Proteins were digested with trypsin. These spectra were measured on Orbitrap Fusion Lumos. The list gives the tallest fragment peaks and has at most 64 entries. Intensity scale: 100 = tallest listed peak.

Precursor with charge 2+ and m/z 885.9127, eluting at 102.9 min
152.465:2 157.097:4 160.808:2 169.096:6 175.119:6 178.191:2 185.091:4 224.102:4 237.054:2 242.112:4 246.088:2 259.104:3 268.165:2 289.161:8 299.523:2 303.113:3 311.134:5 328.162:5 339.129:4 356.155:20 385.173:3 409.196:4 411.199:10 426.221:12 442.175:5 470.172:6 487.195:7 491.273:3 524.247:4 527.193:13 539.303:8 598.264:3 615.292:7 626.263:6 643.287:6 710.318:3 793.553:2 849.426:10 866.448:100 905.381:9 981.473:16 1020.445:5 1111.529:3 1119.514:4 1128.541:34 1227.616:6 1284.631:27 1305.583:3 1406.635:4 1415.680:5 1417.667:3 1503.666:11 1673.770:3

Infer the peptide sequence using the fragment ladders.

The precursor has m/z 885.9127 and charge 2+, which gives a neutral mass of 1769.811 Da.

y ions read from the C-terminal end; the starting point is water plus a proton (19.018):
y1 175.119: +156.101 = R
y2 289.161: +114.042 = N
y3 426.221: +137.060 = H
y4 539.303: +113.082 = L/I
y ion 866.448: +327.145 = unidentified residues
y ion 981.473: +115.025 = D
y ion 1128.541: +147.068 = F
y ion 1227.616: +99.075 = V
y ion 1284.631: +57.015 = G
y ion 1415.680: +131.049 = M
y ion 1673.770: +258.090 = a mass that would fit E + E
Step from the final y ion to the whole peptide (MH+): 97.05 = P

b ions in order from the N-terminus, measured from a proton (1.007):
b2 185.091: +184.084 = a mass that would fit P + S
b3 242.112: +57.021 = G
b4 356.155: +114.043 = N
b5 487.195: +131.040 = M
b ion 643.287: +156.092 = a mass that would fit R, or G + V
b ion 905.381: +262.094 = a mass that would fit D + F, or M + M

From b 185.091, y 1673.770 and the neutral mass: 87.04 = S

That gives PSGNMGVFD[327.145]LHNR; these steps do not settle the rest. Each L may be isoleucine.

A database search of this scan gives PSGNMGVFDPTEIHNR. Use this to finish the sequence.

Gap 327.145 -> PTE (327.143)
Peptide mass: 1769.816 Da (calculated).

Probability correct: 99%
Peak annotations: a2+ at 157.097, y1+ at 175.119, b2+ at 185.091, b3-H2O+ at 224.102, b3+ at 242.112, NM internal at 246.088, SGN internal at 259.104, y2+ at 289.161, GNM internal at 303.113, a4+ at 328.162, b4-NH3+ at 339.129, b4+ at 356.155, y3-NH3+ at 409.196, y3+ at 426.221, b5-NH3+ at 470.172, b5+ at 487.195, b6-NH3+ at 527.193, y4+ at 539.303, a7+ at 615.292, b7-NH3+ at 626.263, b7+ at 643.287, y7-NH3+ at 849.426, y7+ at 866.448, b9+ at 905.381, y8+ at 981.473, y9+ at 1128.541, y10+ at 1227.616, y11+ at 1284.631, y12+ at 1415.680, y15+ at 1673.770